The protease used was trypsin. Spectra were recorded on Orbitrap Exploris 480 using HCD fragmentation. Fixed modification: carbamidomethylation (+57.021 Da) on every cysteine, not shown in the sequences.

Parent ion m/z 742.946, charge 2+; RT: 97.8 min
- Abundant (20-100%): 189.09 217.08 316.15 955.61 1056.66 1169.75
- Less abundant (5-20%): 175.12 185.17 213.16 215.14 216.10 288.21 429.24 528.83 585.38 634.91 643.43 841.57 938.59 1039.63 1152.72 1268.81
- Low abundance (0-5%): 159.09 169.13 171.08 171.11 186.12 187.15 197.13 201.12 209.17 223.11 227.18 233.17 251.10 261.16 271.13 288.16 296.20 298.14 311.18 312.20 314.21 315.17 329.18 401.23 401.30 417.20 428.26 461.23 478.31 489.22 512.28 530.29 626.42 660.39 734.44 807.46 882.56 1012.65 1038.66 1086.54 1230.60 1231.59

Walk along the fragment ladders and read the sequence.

The neutral mass is 1483.877 Da for the 2+ precursor at m/z 742.946.

Stepping through the y ions from the C-terminus, beginning from water plus a proton (19.018):
y1 175.12: +156.10 = R
y2 288.21: +113.09 = L/I
y ion 643.43: +355.22 = an unread stretch
y ion 841.57: +198.14 = a gap consistent with V + V
y ion 955.61: +114.04 = N
y ion 1056.66: +101.05 = T
y ion 1169.75: +113.09 = L/I
y ion 1268.81: +99.06 = V
Subtract the last y ion from the whole peptide (MH+): 216.07 = a gap, perhaps D + T, or E + S

The b series goes from the N-terminus, and its starting value is a proton (1.007):
b2 217.08: +216.07 = a gap, perhaps D + T, or E + S
b3 316.15: +99.07 = V
b4 429.24: +113.09 = L/I
b5 530.29: +101.05 = T

Result: [216.07 Da]VLTN[198.14 Da][355.22 Da]LR, incomplete where a mass is shown. Leu and Ile weigh the same, so both are written L.

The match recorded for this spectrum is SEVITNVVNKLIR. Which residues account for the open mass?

216.07: SE, 216.075 by calculation
198.14: VV, 198.137 by calculation
355.22: NKL, 355.222 by calculation
Calculated mass 1483.872 Da; observed 1483.877 Da.

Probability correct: 99%
Fragment annotation: 217.08: b2+ | 1056.66: y9+ | 316.15: b3+ | 955.61: y8+ | 1169.75: y10+ | 189.09: a2+ | 841.57: y7+ | 175.12: y1+ | 528.83: y9++ | 1039.63: y9-NH3+ | 643.43: y5+ | 585.38: y10++ | 185.17: internal-VI-CO | 1268.81: y11+ | 634.91: y11++ | 938.59: y8-NH3+ | 429.24: b4+ | 1152.72: y10-NH3+ | 215.14: internal-IT | 216.10: internal-TN | 213.16: internal-VI | 288.21: y2+ | 227.18: internal-LI | 530.29: b5+ | 288.16: a3+ | 315.17: internal-TNV | 478.31: y8++ | 512.28: b5-H2O+ | 314.21: internal-VIT | 298.14: b3-H2O+ | 187.15: internal-IT-CO | 197.13: internal-IT-H2O | 296.20: internal-VIT-H2O | 329.18: internal-ITN | 311.18: internal-ITN-H2O